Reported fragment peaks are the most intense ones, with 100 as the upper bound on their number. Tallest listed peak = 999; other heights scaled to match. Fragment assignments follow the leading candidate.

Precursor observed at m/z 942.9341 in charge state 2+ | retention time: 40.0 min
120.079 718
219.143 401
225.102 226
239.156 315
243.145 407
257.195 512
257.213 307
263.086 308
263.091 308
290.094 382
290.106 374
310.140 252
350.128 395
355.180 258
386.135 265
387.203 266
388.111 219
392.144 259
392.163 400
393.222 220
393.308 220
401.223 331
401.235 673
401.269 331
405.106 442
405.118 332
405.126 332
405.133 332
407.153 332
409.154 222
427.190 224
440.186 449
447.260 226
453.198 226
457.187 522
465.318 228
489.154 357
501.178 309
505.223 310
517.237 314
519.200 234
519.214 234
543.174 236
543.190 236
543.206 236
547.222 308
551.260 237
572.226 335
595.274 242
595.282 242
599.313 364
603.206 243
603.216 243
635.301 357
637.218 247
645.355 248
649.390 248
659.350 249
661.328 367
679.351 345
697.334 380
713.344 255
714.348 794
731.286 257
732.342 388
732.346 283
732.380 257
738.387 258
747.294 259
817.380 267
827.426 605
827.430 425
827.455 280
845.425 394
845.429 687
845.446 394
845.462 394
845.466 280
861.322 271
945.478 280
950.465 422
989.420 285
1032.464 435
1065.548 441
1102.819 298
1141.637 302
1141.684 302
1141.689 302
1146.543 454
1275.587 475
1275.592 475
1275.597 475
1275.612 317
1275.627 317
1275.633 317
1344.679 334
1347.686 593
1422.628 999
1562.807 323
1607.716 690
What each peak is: 120.079 imm. F, 263.086 y2, 290.094 b3, 350.128 y3, 517.237 b5, 714.348 b7-H2O, 732.346 b7, 827.426 b8-H2O, 845.429 b8, 1146.543 b10, 1275.587 b11, 1422.628 b12
Peptide: SSDLNKSIWDEFISDE (prob. 99%)
Modifications: none
Formula: C82H121N19O32
Calculated monoisotopic mass: 1883.8425 Da
Precursor error: +5.9 ppm
Explained intensity: 18%
Bonds covered: 9 of 15
Organism: Homo sapiens
Neutral mass: 1883.854 Da

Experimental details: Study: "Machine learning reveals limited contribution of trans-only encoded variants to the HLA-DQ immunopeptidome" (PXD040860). The analysed material came from Homo sapiens. The spectra come from peptides that were not subjected to protease digestion. Instrument of acquisition: TripleTOF 5600.